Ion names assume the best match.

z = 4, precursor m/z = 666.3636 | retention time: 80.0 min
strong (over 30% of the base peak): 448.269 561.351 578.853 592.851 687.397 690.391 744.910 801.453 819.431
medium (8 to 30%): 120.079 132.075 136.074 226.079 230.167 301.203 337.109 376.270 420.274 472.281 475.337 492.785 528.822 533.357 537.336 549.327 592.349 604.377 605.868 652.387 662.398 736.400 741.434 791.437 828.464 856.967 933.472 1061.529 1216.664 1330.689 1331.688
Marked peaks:
120.079  immonium F
136.074  immonium Y
230.167  tag ion
301.203  b1
376.270  y1
420.274  a2
448.269  b2
475.337  y2
492.785  y6 2+
533.357  a3
549.327  y7 2+
561.351  b3
604.377  y3
605.868  y8 2+
662.398  a4
687.397  y9 2+
690.391  b4
736.400  y10-NH3 2+
741.434  y4
744.910  y10 2+
791.437  a5
801.453  y11 2+
819.431  b5
828.464  y5
856.967  y12-NH3 2+
933.472  b6
1061.529  b7
Call: [+229.1629]-AFLEENQLDYIIRSHEVK[+229.1629] [99%]
PTMs: a TMT 6/10/11-plex tag on the N-terminus and a TMT 6/10/11-plex tag on K18 | Mass error: -10.5 ppm | Protein: Serine/threonine-protein phosphatase 5 (Ppp5c, Q60676) | Protein's organism: Mus musculus

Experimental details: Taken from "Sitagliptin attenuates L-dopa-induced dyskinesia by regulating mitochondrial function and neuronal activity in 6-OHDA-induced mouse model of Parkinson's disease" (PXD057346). The sample was obtained from Mus musculus. Experimental condition: run type: fraction series; material: striatum; mixed conditions: vehicle + L-dopa and sitagliptin + L-dopa; fraction: fraction 07. Proteolysis was carried out with trypsin. The mass spectrometer used was Orbitrap Exploris 240, with HCD as the fragmentation method.